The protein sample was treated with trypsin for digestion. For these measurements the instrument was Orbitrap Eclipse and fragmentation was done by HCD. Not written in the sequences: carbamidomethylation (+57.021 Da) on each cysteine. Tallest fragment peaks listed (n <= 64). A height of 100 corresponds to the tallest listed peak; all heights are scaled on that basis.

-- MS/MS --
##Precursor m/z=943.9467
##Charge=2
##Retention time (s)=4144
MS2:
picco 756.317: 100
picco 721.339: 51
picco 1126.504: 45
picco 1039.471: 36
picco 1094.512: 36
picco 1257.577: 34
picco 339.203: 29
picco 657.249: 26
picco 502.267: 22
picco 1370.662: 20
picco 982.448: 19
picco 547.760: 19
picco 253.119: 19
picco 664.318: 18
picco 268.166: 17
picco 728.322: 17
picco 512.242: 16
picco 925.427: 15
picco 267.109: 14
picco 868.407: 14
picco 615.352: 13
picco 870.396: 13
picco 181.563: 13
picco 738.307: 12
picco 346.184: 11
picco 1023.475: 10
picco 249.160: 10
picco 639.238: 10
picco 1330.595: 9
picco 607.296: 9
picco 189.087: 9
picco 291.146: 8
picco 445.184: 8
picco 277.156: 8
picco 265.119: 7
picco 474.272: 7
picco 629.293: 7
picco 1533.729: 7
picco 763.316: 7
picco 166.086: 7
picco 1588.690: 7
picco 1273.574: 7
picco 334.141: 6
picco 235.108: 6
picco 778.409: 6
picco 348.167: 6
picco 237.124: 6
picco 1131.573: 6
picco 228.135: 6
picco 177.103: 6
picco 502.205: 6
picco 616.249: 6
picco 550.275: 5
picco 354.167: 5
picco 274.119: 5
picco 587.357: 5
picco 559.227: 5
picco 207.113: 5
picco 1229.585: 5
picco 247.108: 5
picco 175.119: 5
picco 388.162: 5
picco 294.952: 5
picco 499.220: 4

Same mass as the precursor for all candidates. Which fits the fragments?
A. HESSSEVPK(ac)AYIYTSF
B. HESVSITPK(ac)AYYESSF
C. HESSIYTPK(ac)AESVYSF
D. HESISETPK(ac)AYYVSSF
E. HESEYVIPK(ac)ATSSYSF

A, that is, HESSSEVPK(ac)AYIYTSF. Matched b and y ions by option: 15 for A, 4 for B, 4 for C, 4 for D and 4 for E.

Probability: 99%
Identified fragments:
| m/z | ion |
|---|---|
| 756.317 | b7 |
| 1094.512 | b10 |
| 1257.577 | b11 |
| 339.203 | internal PK(ac)A |
| 657.249 | b6 |
| 502.267 | internal PK(ac)AY |
| 1370.662 | b12 |
| 547.760 | b10^2 |
| 253.119 | y2 |
| 268.166 | internal PK(ac) |
| 728.322 | a7 |
| 512.242 | b9^2 |
| 267.109 | b2 |
| 615.352 | internal PK(ac)AYI |
| 738.307 | b7-H2O |
| 1023.475 | b9 |
| 249.160 | internal YI-CO |
| 639.238 | b6-H2O |
| 189.087 | internal TS |
| 277.156 | internal YI |
| 265.119 | internal YT |
| 629.293 | b11^2 |
| 1533.729 | b13 |
| 166.086 | y1 |
| 235.108 | y2-H2O |
| 237.124 | internal YT-CO |
| 1131.573 | y9 |
| 354.167 | y3 |
| 1229.585 | a11 |
| 247.108 | internal YT-H2O |
| 499.220 | y4-H2O |